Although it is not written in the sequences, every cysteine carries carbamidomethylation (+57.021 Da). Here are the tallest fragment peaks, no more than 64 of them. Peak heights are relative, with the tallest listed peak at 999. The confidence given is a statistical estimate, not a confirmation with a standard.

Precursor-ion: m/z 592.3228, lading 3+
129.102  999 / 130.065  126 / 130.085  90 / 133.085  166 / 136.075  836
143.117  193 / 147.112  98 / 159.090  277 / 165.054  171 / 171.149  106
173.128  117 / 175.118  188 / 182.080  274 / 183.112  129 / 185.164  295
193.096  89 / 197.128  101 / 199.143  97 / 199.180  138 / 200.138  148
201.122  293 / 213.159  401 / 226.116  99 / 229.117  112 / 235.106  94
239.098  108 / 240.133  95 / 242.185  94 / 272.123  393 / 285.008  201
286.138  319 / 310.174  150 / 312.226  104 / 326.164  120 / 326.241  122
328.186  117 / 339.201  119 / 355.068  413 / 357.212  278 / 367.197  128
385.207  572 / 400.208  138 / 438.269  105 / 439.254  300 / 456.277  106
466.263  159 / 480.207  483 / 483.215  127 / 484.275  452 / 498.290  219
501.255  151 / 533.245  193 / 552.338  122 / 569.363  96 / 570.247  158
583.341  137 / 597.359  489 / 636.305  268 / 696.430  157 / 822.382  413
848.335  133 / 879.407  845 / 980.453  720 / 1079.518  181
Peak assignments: 182.08 is y1 +Y | 239.10 is y2 +G | 480.21 is y5 +PGS | 636.31 is y6 +R | 822.38 is y7 +W | 879.41 is y8 +G | 980.45 is y9 +T | 1079.52 is y10 +V | 272.12 is b3 +VGD | 385.21 is b4 +L | 484.28 is b5 +V | 597.36 is b6 +I | 696.43 is b7 +V | 367.20 is b4-H2O | 466.26 is b5-H2O | 129.10 is a2 | 357.21 is a4 | 456.28 is a5 | 569.36 is a6 | 171.15 is int(VV-CO) | 173.13 is int(VT-CO) | 183.11 is int(VT-H2O) | 185.16 is int(LV-CO) | 199.14 is int(VV) | 201.12 is int(VT) | 213.16 is int(LV) | 229.12 is int(DL) | 286.14 is int(GDL) | 312.23 is int(VIV) | 326.24 is int(LVI) | 328.19 is int(DLV) | 400.21 is int(GWR) | 501.26 is int(TGWR) | 136.08 is Imm-Y | 159.09 is Imm-W
Best match: VGDLVIVVTGWRPGSGY
Conf.: near certain, 99%
Modified residues: none | Formula: C82H127N21O23 | Monoisotopic mass: 1773.9414 Da | Error: +2.9 ppm | Cleavages seen: 12 of 16 | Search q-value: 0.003 | Observed mass: 1773.947 Da

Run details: Digest: trypsin. Fragmentation mode: HCD.